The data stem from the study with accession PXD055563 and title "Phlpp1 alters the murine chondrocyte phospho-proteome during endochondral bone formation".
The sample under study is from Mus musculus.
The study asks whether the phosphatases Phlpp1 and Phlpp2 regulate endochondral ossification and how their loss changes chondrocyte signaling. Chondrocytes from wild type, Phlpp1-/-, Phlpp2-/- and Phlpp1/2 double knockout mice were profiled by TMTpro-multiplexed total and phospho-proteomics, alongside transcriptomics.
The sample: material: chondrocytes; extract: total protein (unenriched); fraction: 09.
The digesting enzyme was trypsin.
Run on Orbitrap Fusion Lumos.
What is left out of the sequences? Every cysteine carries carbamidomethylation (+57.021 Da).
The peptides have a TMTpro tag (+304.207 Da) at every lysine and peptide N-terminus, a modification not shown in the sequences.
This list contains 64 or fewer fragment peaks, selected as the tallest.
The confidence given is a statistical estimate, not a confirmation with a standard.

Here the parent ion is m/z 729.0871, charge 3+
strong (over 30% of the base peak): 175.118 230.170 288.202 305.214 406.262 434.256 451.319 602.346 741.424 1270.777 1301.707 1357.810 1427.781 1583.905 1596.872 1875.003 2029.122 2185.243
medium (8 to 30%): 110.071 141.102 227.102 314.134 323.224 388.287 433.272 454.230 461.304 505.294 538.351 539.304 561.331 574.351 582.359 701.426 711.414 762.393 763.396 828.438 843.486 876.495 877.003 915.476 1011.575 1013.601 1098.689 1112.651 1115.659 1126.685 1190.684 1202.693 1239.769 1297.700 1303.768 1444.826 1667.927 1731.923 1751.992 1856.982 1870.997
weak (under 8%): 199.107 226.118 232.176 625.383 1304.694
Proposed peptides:
- EPAPESPKPAGVEIR | 0.99
Modifications: only the fixed ones; Chemical formula: C85[13C]14H163N21[15N]4O29; Calculated mass: 2184.2400 Da; Error: -0.2 ppm; Matched intensity: 47%; Measured neutral mass: 2184.239 Da; Residues whose order the peaks leave open: P2-A3, P4-E5, P7-K8, P9-E13
What each peak is: 175.118 y1; 226.118 PAG internal; 288.202 y2; 305.214 tag ion; 314.134 PES internal; 406.262 a1; 434.256 b1; 454.230 PAGVE internal; 574.351 a3; 602.346 b3; 741.424 y7; 828.438 b5; 843.486 PESPK internal; 876.495 y14^2; 877.003 y14^2+i; 915.476 b6; 1270.777 y9; 1357.810 y10; 1444.826 b8; 1583.905 y12; 1751.992 y14; 2185.243 precursor